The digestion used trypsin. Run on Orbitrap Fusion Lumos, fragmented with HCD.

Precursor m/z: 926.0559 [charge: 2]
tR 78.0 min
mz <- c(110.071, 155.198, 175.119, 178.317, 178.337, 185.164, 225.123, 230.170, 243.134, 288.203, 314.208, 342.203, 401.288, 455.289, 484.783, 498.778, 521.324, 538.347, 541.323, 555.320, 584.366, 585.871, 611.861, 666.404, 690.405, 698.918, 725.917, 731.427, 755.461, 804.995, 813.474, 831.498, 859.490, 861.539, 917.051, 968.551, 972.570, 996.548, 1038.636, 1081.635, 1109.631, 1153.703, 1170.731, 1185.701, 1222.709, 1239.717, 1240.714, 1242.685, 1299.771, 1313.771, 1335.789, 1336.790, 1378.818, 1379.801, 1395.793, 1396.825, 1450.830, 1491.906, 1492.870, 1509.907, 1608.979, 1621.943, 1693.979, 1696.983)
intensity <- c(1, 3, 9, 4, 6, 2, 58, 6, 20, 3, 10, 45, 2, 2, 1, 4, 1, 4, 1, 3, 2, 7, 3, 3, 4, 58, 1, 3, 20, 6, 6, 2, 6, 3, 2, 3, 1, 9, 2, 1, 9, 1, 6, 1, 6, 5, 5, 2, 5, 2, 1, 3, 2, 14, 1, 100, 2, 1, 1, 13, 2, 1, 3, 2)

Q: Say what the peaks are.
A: y1 (175.119); y2 (288.203); y3 (401.288); y4 (538.347); y5 (666.404); y6 (813.474); y7 (1170.731); y7^2 (585.871); y8 (1299.771); y9 (1396.825); y9^2 (698.918); y10 (1509.907); y10^2 (755.461); y11 (1608.979); y11^2 (804.995); y12^2 (861.539); b2 (243.134); b3 (342.203); b4 (455.289); b7 (1038.636); b8 (1185.701); b9 (1313.771); b10 (1450.830); b10^2 (725.917); y4-17 (521.324); y7-17 (1153.703); y9-18 (1378.818); y9-17 (1379.801); y9-17^2 (690.405); y10-18 (1491.906); b2-18 (225.123); a3 (314.208); p-18^2 (917.051); internal PEK[+229.1629]F (731.427); internal PEK[+229.1629]FQ (859.490); internal PEK[+229.1629]FQH (996.548); immonium H (110.071); cleaved tag (230.170)

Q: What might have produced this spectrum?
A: [+42.0106]-SLVIPEK[+229.1629]FQHILR (99%)

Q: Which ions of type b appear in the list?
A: b2, b3, b4, b7, b8, b9 and b10.

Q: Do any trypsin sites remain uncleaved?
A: 1, located after K7.

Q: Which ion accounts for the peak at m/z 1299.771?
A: The peak at m/z 1299.771 is the ion y8, which here means the last 8 residues (EKFQHILR), charge 1+.